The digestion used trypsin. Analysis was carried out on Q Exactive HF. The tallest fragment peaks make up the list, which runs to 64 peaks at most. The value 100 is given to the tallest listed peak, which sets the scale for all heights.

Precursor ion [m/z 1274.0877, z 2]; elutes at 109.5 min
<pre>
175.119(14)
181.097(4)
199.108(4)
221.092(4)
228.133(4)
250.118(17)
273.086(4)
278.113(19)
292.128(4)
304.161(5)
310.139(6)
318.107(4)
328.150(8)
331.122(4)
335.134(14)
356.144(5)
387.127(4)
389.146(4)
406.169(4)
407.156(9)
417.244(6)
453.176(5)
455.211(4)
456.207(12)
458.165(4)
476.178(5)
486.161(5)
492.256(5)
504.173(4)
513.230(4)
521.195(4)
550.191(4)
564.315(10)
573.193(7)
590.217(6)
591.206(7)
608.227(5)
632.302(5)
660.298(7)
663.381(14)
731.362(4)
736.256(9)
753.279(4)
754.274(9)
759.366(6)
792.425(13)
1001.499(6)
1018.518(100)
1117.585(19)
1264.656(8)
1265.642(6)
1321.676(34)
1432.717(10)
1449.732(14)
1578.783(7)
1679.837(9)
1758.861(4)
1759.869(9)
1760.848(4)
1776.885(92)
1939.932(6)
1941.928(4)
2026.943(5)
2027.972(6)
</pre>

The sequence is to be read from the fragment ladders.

Precursor m/z 1274.0877 at 2+ works out to 2546.161 Da neutral mass.

In the y series, reading runs from the C-terminus and begins at water plus a proton (19.018):
y1 175.119: +156.101 = R
y2 304.161: +129.042 = E
y3 417.244: +113.083 = L/I
y4 564.315: +147.071 = F
y5 663.381: +99.066 = V
y6 792.425: +129.044 = E
y8 1018.518: +226.093 = tentatively E + P, order unknown
y9 1117.585: +99.067 = V
y10 1264.656: +147.071 = F
y11 1321.676: +57.020 = G
y12 1449.732: +128.056 = Q
y13 1578.783: +129.051 = E
y14 1679.837: +101.054 = T
y15 1776.885: +97.048 = P
y16 1939.932: +163.047 = Y
The last y ion falls 607.24 short of MH+, which corresponds to an unassigned stretch

Reading the b ions from the N-terminus, with a proton (1.007) as the start:
b2 278.113: +277.106 = tentatively N + Y, order unknown
b3 335.134: +57.021 = G
b4 406.169: +71.035 = A
b5 521.195: +115.026 = D
b6 608.227: +87.032 = S

Together the steps give [gap 277.106]GADSYPTEQGFV[gap 226.093]EVFLER, with each open stretch written as its mass. L stands for leucine or isoleucine, which have the same mass.

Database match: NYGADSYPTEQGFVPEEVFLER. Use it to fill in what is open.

NY accounts for the 277.106 gap (calc. 277.106).
PE accounts for the 226.093 gap (calc. 226.095).
The whole peptide comes to 2546.160 Da, against 2546.161 measured.

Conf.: almost certain
Peak identities:
| m/z | ion |
|---|---|
| 175.119 | y1 |
| 304.161 | y2 |
| 417.244 | y3 |
| 564.315 | y4 |
| 663.381 | y5 |
| 792.425 | y6 |
| 1018.518 | y8 |
| 1117.585 | y9 |
| 1264.656 | y10 |
| 1321.676 | y11 |
| 1449.732 | y12 |
| 1578.783 | y13 |
| 1679.837 | y14 |
| 1776.885 | y15 |
| 1939.932 | y16 |
| 278.113 | b2 |
| 335.134 | b3 |
| 406.169 | b4 |
| 521.195 | b5 |
| 608.227 | b6 |
| 1001.499 | y8-NH3 |
| 1432.717 | y12-NH3 |
| 1758.861 | y15-H2O |
| 1759.869 | y15-NH3 |
| 318.107 | b3-NH3 |
| 389.146 | b4-NH3 |
| 504.173 | b5-NH3 |
| 590.217 | b6-H2O |
| 591.206 | b6-NH3 |
| 753.279 | b7-H2O |
| 754.274 | b7-NH3 |
| 250.118 | a2 |
| 181.097 | int. PT-H2O |
| 199.108 | int. PT |
| 221.092 | int. YG |
| 292.128 | int. YGA |
| 310.139 | int. PTE-H2O |
| 328.150 | int. PTE |
| 331.122 | int. GADS |
| 356.144 | int. PEE |
| 407.156 | int. YGAD |
| 455.211 | int. VPEE |
| 456.207 | int. PTEQ |
| 513.230 | int. PTEQG |
| 660.298 | int. PTEQGF |